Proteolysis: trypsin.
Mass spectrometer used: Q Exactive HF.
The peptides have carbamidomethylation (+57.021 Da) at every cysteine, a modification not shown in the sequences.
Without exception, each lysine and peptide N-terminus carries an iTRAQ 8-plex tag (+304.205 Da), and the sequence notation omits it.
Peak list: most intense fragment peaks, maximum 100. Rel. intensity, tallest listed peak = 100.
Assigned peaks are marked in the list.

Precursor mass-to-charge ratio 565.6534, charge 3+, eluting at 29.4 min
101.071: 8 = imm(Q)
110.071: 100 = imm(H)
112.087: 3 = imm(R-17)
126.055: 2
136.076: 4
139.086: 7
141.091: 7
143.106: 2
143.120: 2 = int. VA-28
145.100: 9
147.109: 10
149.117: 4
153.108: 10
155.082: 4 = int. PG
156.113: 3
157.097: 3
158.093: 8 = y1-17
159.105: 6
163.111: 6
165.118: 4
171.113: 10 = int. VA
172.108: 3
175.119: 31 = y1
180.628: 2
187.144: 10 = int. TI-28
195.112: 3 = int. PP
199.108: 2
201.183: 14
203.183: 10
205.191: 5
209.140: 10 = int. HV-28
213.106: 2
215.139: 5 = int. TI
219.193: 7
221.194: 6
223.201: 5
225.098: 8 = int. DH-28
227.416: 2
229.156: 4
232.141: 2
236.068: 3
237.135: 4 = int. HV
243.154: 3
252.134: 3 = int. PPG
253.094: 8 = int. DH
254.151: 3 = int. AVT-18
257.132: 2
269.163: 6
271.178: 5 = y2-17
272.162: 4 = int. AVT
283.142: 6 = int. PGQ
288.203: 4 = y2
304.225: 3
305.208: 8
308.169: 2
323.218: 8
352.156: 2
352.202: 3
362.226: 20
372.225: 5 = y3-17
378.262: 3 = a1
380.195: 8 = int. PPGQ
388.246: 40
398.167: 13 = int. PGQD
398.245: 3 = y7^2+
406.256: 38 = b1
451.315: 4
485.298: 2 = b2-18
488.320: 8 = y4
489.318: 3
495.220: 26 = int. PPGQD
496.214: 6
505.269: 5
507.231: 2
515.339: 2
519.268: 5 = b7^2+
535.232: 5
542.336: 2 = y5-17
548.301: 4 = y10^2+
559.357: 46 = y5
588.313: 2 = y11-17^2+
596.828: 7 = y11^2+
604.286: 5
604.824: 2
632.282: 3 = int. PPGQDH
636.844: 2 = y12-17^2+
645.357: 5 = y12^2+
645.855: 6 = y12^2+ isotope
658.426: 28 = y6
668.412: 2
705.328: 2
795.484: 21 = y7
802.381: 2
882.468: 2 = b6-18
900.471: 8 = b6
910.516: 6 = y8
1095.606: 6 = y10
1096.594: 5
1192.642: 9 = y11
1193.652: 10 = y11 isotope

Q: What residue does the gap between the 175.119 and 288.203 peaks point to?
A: The match is leucine or isoleucine (L/I): gap 113.084, residue mass 113.084.

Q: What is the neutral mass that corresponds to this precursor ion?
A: Taking the proton mass 1.00728 off the m/z and then multiplying by 3 gives 1693.938 Da.

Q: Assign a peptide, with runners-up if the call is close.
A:
1. TPPGQDHVAVTIR (almost certain, 99%)

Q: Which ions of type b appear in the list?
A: b1, b6 and b7.